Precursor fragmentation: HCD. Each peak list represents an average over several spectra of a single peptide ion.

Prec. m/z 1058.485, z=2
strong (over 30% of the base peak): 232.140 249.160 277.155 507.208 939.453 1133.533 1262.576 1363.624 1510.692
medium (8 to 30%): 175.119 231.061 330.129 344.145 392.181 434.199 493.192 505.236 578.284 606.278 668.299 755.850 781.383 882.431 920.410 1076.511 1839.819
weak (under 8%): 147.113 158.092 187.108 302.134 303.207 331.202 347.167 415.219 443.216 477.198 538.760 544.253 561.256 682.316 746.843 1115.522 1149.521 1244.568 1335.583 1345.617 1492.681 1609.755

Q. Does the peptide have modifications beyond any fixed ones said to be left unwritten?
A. The answer is no.

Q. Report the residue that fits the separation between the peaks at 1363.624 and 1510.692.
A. Delta = 147.068; match: phenylalanine (F) (residue mass 147.068).

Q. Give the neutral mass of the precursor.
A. 2114.955 Da, which is the difference m/z − 1.00728 multiplied by 2.

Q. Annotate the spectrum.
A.
y1 +R 175.119
y2 +G 232.140
y3 +D 347.167
y4 +S 434.199
y5 +A 505.236
y6 +Y 668.299
y7 +L 781.383
y8 +T 882.431
y9 +G 939.453
y10 +H 1076.511
y10²⁺ 538.760
y11 +G 1133.533
y12 +E 1262.576
y13 +T 1363.624
y13²⁺ 682.316
y14 +F 1510.692
y14²⁺ 755.850
y15 +V 1609.755
y17 +DD 1839.819
y17²⁺ 920.410
b2 +YI 277.155
b3 +D 392.181
b4 +D 507.208
b5 +V 606.278
b12 1335.583
y1-NH3 158.092
y11-H2O 1115.522
y12-H2O 1244.568
y13-H2O 1345.617
y14-H2O 1492.681
y14-H2O²⁺ 746.843
a2 249.160
a5 578.284
DD internal 231.061
DDV internal 330.129
IDD internal 344.145
IDDV internal 443.216
DDVF internal 477.198

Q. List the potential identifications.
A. {"YIDDVFTEGHGTLYASDGR": "almost certain, 99%"}

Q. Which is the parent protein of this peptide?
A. NADPH:quinone oxidoreductase MdaB (mdaB, P0AEY5), residues 81 to 99.

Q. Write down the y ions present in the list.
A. y1, y2, y3, y4, y5, y6, y7, y8, y9, y10, y11, y12, y13, y14, y15 and y17.